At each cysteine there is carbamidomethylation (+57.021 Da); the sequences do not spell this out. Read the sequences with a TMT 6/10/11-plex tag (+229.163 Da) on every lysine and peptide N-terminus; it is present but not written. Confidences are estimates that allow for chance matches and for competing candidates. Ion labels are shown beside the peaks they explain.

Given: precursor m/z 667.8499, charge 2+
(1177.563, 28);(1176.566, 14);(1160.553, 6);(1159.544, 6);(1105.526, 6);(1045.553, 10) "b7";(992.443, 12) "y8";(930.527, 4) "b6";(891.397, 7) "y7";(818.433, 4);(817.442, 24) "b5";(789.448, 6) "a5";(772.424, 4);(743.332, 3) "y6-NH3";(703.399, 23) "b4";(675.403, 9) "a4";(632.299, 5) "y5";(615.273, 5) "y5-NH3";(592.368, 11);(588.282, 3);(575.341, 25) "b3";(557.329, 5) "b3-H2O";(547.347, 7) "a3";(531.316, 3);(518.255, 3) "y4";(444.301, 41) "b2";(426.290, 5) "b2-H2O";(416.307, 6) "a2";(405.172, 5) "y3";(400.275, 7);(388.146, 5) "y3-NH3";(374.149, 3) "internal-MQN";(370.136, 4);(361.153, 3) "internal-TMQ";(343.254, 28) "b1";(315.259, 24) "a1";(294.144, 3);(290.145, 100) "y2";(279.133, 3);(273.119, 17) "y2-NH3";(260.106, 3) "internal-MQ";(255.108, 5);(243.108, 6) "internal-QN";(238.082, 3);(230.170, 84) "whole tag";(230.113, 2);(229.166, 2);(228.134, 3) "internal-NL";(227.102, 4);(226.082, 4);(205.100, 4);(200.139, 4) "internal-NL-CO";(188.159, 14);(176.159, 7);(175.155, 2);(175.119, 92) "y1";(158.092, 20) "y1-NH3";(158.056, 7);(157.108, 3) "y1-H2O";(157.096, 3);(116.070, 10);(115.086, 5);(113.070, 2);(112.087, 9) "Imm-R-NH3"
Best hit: LTMQNLN[+0.9840]DR 0.85 / ITMQNLN[+0.9840]DR 0.10
I/L variants: identical fragment masses.
Calculated monoisotopic mass: 1333.6863 Da
Intensity explained: 77%
Bond coverage: 8 of 8
Measured neutral mass: 1333.685 Da
Residues the ladder does not order: none

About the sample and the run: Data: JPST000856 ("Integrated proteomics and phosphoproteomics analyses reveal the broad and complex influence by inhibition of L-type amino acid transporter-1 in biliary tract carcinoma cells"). Species sampled: Homo sapiens. The digest was prepared with trypsin. The instrument used was Q Exactive.